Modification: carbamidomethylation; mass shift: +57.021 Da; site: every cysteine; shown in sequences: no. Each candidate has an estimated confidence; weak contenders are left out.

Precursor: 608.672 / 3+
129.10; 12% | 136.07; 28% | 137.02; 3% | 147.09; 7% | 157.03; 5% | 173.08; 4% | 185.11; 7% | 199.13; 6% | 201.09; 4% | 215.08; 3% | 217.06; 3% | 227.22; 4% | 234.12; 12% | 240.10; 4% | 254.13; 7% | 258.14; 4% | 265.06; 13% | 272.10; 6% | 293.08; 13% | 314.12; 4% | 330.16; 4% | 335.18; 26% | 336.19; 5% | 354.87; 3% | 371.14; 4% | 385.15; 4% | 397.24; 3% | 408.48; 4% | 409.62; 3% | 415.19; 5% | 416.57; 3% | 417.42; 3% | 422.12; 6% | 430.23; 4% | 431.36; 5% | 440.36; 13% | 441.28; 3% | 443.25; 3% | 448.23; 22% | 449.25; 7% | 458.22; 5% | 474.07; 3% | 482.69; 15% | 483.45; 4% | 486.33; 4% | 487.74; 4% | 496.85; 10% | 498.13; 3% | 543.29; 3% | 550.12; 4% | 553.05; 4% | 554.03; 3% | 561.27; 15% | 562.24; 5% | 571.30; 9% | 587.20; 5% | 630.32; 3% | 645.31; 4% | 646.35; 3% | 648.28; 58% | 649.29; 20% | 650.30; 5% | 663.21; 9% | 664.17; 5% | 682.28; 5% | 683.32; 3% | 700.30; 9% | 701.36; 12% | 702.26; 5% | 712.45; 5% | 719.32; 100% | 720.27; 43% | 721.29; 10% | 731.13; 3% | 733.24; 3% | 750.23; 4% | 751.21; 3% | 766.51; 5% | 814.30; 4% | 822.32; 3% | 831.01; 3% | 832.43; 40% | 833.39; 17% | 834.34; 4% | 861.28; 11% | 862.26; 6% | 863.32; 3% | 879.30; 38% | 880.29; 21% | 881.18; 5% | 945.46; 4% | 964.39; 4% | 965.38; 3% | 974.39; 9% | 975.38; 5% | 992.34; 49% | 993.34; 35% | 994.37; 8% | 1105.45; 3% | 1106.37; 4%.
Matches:
* YEEKLSEIIASLLTSK	99%
Mods: none; Intensity explained: 72%; Backbone bonds with an ion: 14 of 15; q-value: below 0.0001; Protein's organism: Drosophila melanogaster; Precursor neutral mass: 1822.994 Da
Marked peaks:
y1-H2O	129.10
immonium Y	136.07
y1	147.09
y2-NH3	217.06
y2	234.12
a2	265.06
b2	293.08
y3	335.18
b3	422.12
y4-H2O	430.23
b7^2	440.36
y4	448.23
y4 isotope	449.25
b8^2	496.85
y5-H2O	543.29
b4	550.12
y5	561.27
y5 isotope	562.24
y6-H2O	630.32
y6	648.28
y6 isotope	649.29
b5	663.21
b5 isotope	664.17
y7-H2O	701.36
y7-H2O isotope	702.26
y7	719.32
y7 isotope	720.27
b6-NH3	733.24
b6	750.23
y14^2	766.51
y8	832.43
y8 isotope	833.39
b7-H2O	861.28
b7	879.30
b7 isotope	880.29
y9	945.46
b8-H2O	974.39
b8	992.34
b8 isotope	993.34
b9	1105.45

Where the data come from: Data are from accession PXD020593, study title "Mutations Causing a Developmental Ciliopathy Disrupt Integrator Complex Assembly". Species in the dataset: Drosophila melanogaster and Homo sapiens. Conditions of this sample: strain: S2. Digestion enzyme: trypsin. Data acquired on Orbitrap Fusion. Expect fragment mass errors of up to 0.5 m/z.